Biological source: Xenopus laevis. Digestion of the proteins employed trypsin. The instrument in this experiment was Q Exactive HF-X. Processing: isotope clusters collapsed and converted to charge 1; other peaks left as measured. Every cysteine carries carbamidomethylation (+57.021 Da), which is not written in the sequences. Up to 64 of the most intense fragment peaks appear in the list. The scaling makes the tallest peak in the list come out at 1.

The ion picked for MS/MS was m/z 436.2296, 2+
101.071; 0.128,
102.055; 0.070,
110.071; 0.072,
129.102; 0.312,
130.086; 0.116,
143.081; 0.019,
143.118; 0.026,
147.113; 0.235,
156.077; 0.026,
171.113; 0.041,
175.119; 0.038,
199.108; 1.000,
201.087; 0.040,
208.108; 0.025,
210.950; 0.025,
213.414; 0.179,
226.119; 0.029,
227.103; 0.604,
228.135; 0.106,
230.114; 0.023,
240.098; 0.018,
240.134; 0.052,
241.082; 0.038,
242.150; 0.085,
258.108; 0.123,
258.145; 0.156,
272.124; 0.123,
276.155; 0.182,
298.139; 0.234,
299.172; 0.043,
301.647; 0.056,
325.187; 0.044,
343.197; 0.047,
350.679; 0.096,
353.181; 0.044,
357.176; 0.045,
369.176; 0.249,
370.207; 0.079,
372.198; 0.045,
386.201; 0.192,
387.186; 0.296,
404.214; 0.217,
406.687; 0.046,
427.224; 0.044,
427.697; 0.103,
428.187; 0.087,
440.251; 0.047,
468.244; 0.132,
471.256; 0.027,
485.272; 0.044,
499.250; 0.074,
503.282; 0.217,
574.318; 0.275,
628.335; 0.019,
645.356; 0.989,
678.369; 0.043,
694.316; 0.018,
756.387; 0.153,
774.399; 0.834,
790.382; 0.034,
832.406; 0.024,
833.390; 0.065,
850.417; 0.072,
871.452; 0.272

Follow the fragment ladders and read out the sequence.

Taking the precursor at m/z 436.2296 with its charge of 2+, we get a neutral mass of 870.445 Da.

y series read C-terminus first; origin at water plus a proton (19.018):
y1 147.113: +128.095 = K
y2 276.155: +129.042 = E
y3 404.214: +128.059 = Q
y4 503.282: +99.068 = V
y5 574.318: +71.036 = A
y6 645.356: +71.038 = A
y7 774.399: +129.043 = E
From the final y ion to the full peptide (MH+): 97.05 = P

b ladder, read from the N-terminal end, beginning with a proton (1.007):
b2 227.103: +226.096 = a gap, perhaps E + P
b3 298.139: +71.036 = A
b4 369.176: +71.037 = A
b5 468.244: +99.068 = V
Step from the last b ion to MH+ less water: 385.20 = an unresolved gap

Peptide: PEAAVQEK | calculated mass: 870.445 Da.

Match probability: 0.99
Ions assigned:
mz,ion
101.071,Q immonium
102.055,E immonium
129.102,y1-H2O
130.086,y1-NH3
143.081,internal AA
143.118,internal AV-CO
147.113,y1
171.113,internal AV
199.108,a2
201.087,internal EA
227.103,b2
228.135,internal VQ
230.114,internal QE-CO
240.098,internal QE-H2O
242.150,internal AAV
258.108,internal QE
258.145,y2-H2O
272.124,internal EAA
276.155,y2
298.139,b3
299.172,internal AVQ
357.176,internal VQE
369.176,b4
370.207,internal AAVQ
386.201,y3-H2O
387.186,y3-NH3
404.214,y3
427.224,precursor-H2O++
440.251,a5
468.244,b5
485.272,y4-H2O
503.282,y4
574.318,y5
628.335,y6-NH3
645.356,y6
756.387,y7-H2O
774.399,y7
871.452,precursor